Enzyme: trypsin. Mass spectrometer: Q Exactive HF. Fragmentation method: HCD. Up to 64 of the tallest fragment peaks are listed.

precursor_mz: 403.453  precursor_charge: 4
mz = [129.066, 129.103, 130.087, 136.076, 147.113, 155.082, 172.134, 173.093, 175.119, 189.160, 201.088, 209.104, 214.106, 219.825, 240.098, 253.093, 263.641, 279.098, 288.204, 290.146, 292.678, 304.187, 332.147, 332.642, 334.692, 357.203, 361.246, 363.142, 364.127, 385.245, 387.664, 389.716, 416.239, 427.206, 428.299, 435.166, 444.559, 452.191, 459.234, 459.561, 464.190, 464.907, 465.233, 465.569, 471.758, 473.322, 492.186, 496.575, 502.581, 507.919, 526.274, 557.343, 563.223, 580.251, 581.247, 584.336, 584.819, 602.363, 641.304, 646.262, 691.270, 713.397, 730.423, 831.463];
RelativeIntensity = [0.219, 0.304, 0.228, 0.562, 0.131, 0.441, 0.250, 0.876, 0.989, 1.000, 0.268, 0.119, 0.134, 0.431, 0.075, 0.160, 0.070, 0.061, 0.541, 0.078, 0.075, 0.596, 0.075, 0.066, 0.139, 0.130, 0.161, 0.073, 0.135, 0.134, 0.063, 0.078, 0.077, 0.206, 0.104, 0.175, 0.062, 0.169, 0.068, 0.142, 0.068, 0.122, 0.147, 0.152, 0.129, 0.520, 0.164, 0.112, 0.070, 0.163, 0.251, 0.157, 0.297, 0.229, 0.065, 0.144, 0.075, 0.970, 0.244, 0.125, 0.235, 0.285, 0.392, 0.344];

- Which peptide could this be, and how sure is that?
  AEQDHAQTQEK(+57.02)LR
How sure: fairly high

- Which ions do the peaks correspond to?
  a2 173.09, y1 175.12, b2 201.09, y2 288.20, y4-18^2+ 292.68, y5-17^2+ 357.20, y6^2+ 416.24, int(QDHA) 452.19, y7-17^2+ 471.76, y3 473.32, b5-18 563.22, y4 602.36, y5-17 713.40, y5 730.42, y6 831.46

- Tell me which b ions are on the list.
  b2.

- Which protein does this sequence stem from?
  Myosin heavy chain, muscle (Mhc, P05661), residues 1770 to 1782; it is shared, with other genes numbering 1.